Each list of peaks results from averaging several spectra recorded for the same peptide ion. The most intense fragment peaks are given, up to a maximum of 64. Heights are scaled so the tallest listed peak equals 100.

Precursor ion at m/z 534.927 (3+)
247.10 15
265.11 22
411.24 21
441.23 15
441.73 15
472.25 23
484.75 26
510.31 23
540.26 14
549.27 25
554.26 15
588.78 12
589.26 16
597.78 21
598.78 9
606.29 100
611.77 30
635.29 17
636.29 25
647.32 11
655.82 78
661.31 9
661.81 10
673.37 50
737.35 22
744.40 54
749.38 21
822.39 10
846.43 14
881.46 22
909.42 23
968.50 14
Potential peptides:
#1 EYVNESHAYVHVR: 0.99
Modifications: none; Calculated mass: 1601.7587 Da; Intensity explained: 68%; Order taken from the database: H11-R13
Identified fragments:
247.10 15 ?
265.11 22 a2
411.24 21 y3
441.23 15 y7(2+)
441.73 15 y7(2+)+i
472.25 23 ?
484.75 26 y8(2+)
510.31 23 y4
540.26 14 y9-18(2+)
549.27 25 y9(2+)
554.26 15 ?
588.78 12 ?
589.26 16 ?
597.78 21 y10-17(2+)
598.78 9 ?
606.29 100 y10(2+)
611.77 30 ?
635.29 17 ?
636.29 25 ?
647.32 11 y11-17(2+)
655.82 78 y11(2+)
661.31 9 ?
661.81 10 ?
673.37 50 y5
737.35 22 y12(2+)
744.40 54 y6
749.38 21 ?
822.39 10 ?
846.43 14 ?
881.46 22 y7
909.42 23 ?
968.50 14 y8

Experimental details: Organism(s): Zea mays. Ion dissociation was performed by CID.